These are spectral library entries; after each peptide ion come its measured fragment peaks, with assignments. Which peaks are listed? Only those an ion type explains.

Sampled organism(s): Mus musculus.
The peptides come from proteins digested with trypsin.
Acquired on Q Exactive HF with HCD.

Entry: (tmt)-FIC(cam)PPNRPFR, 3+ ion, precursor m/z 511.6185
120.081 ... 67 (imm F);
133.043 ... 68 (imm C(cam));
158.092 ... 10 (y(1)-NH3);
175.119 ... 48 (y(1));
212.103 ... 7 (internal-PN);
230.170 ... 100 (tag ion);
274.122 ... 7 (internal-IC(cam));
309.156 ... 8 (internal-PPN);
349.243 ... 20 (a(1));
368.204 ... 6 (internal-PNR);
377.238 ... 84 (b(1));
402.213 ... 28 (y(3)-NH3);
419.240 ... 37 (y(3));
433.735 ... 7 (y(7)-NH3++);
442.248 ... 13 (y(7)++);
462.327 ... 16 (a(2));
465.257 ... 7 (internal-PPNR);
490.322 ... 77 (b(2));
522.264 ... 7 (y(8)++);
622.358 ... 19 (a(3));
650.353 ... 32 (b(3));
672.357 ... 17 (y(5)-NH3);
769.410 ... 44 (y(6)-NH3);
866.463 ... 31 (y(7)-NH3);
883.488 ... 10 (y(7));
1026.495 ... 10 (y(8)-NH3)
Match probability: 0.99

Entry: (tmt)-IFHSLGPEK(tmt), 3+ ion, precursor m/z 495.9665
120.081 ... 5 (imm F);
155.081 ... 5 (internal-GP);
173.128 ... 9 (internal-SL-CO);
199.108 ... 4 (internal-PE-CO);
201.123 ... 2 (internal-SL);
207.088 ... 1 (internal-HS-H2O);
225.098 ... 2 (internal-HS);
227.103 ... 2 (internal-PE);
230.170 ... 44 (tag ion);
257.139 ... 2 (internal-FH-CO);
284.124 ... 1 (internal-GPE);
285.134 ... 4 (internal-FH);
301.689 ... 5 (y(3)++);
314.194 ... 23 (b(3)++);
315.259 ... 16 (a(1));
343.254 ... 43 (b(1));
348.705 ... 14 (b(4)-H2O++);
357.710 ... 13 (b(4)++);
372.167 ... 1 (internal-FHS);
376.275 ... 35 (y(1));
462.327 ... 11 (a(2));
487.308 ... 7 (y(2)-H2O);
490.322 ... 100 (b(2));
505.318 ... 26 (y(2));
599.387 ... 7 (a(3));
602.371 ... 18 (y(3));
627.381 ... 12 (b(3));
641.381 ... 1 (y(4)-H2O);
659.392 ... 34 (y(4));
686.418 ... 3 (a(4));
696.402 ... 4 (b(4)-H2O);
714.414 ... 6 (b(4));
772.477 ... 4 (y(5));
859.508 ... 2 (y(6))
Match probability: 0.99

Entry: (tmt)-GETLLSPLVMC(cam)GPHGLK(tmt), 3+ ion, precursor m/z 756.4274
133.043 ... 7 (imm C(cam));
183.149 ... 42 (internal-PL-CO);
207.124 ... 10 (internal-PH-CO);
211.144 ... 26 (internal-PL);
230.170 ... 100 (tag ion);
235.119 ... 23 (internal-PH);
292.140 ... 6 (internal-GPH);
298.176 ... 16 (internal-LSP);
310.213 ... 6 (internal-PLV);
342.224 ... 7 (y(4)++);
376.275 ... 61 (y(1));
388.239 ... 8 (a(2));
416.234 ... 21 (b(2));
489.360 ... 19 (y(2));
517.282 ... 37 (b(3));
546.381 ... 88 (y(3));
602.372 ... 9 (a(4));
630.366 ... 76 (b(4));
683.442 ... 28 (y(4));
715.455 ... 9 (a(5));
743.450 ... 65 (b(5));
780.492 ... 18 (y(5));
802.487 ... 15 (a(6));
812.470 ... 49 (b(6)-H2O);
830.482 ... 75 (b(6));
837.516 ... 17 (y(6));
997.545 ... 9 (y(7));
1040.619 ... 27 (b(8))
Match probability: 0.99